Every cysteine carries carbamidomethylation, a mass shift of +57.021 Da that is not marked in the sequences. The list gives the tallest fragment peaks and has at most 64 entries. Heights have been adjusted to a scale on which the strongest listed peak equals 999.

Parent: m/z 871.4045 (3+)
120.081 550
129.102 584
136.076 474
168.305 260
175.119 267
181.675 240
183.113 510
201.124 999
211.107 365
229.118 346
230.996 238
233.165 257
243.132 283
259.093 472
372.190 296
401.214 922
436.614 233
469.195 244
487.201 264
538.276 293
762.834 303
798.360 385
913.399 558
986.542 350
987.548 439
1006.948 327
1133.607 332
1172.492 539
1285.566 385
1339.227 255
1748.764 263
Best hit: EVEELEQLTQQLMQDMEHPQ[Deamidated]R (confidence 0.98)
Formula: C108H174N30O41S2; Precursor error: +0.9 ppm; Matched intensity: 57%; Bond coverage: 10 of 20; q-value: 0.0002; Source protein: Zyxin (ZYX, Q15942); Residues: 355-375
Peak annotations:
120.081 550 ?
129.102 584 ?
136.076 474 ?
168.305 260 ?
175.119 267 y1
181.675 240 ?
183.113 510 ?
201.124 999 a2
211.107 365 b2-H2O
229.118 346 b2
230.996 238 ?
233.165 257 ?
243.132 283 internal EL
259.093 472 internal EE
372.190 296 ?
401.214 922 y3
436.614 233 ?
469.195 244 b4-H2O
487.201 264 b4
538.276 293 y4
762.834 303 y12-NH3++
798.360 385 y6
913.399 558 y7
986.542 350 ?
987.548 439 ?
1006.948 327 y16++
1133.607 332 ?
1172.492 539 y9
1285.566 385 y10
1339.227 255 ?
1748.764 263 ?

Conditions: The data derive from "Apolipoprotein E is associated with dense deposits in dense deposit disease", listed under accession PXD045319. Sample origin: Homo sapiens. Sample conditions: material: laser-microdissected glomeruli (FFPE kidney biopsy). The protease here was trypsin.